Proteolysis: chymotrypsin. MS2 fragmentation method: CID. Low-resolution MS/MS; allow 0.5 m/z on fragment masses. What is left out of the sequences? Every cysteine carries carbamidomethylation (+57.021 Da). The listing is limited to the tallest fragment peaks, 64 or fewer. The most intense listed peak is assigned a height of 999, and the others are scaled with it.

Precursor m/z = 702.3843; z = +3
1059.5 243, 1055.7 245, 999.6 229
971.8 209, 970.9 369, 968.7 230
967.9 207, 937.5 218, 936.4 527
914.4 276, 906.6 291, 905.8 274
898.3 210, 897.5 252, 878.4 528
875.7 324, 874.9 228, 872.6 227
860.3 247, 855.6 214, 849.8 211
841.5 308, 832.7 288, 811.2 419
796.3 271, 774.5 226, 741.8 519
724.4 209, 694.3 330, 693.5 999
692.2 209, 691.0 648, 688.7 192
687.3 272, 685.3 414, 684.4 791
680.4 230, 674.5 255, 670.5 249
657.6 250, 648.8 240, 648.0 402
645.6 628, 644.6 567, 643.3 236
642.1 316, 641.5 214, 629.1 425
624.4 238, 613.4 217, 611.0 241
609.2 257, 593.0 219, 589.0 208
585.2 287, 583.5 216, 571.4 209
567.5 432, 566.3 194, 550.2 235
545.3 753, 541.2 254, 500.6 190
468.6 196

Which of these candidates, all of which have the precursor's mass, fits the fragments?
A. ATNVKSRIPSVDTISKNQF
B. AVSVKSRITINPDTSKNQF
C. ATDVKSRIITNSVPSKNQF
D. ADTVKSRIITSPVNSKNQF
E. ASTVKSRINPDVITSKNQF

AVSVKSRITINPDTSKNQF, labeled B. Match counts for b and y ions: 9 for A, 14 for B, 8 for C, 8 for D and 10 for E.

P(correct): 0.99
Interpreted peaks:
y6 724.4
b14^2+ 741.8
y14^2+ 811.2
b8 841.5
b16^2+ 849.8
y15^2+ 874.9
b17^2+ 906.6
y8 936.4
y8 isotope 937.5
b18^2+ 970.9
b10 1055.7